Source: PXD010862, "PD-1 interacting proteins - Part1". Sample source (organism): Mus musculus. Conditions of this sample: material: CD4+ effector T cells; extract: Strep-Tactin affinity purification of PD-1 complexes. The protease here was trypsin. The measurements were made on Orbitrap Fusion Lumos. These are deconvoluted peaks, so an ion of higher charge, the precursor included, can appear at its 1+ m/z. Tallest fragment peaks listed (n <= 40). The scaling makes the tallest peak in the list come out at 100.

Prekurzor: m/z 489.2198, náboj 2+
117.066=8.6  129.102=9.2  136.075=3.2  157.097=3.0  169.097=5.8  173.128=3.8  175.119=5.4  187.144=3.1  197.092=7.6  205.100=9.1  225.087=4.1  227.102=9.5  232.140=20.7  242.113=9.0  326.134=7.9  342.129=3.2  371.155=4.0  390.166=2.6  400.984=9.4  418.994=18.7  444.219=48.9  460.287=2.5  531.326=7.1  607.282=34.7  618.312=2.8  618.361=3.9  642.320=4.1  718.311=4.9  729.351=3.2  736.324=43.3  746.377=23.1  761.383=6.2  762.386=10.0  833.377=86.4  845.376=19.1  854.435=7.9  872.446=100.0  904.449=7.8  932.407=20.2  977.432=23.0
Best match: (+57.02)-SPEYPDGR (prob. 80%)
Identified fragments:
- a1+, 117.066
- imm. Y, 136.075
- y1+, 175.119
- int PE, 227.102
- y2+, 232.140
- b2+, 242.113
- b3+, 371.155
- int PEY, 390.166
- y4+, 444.219
- y5+, 607.282
- y6-H2O+, 718.311
- y6+, 736.324
- y7+, 833.377
- parent+, 977.432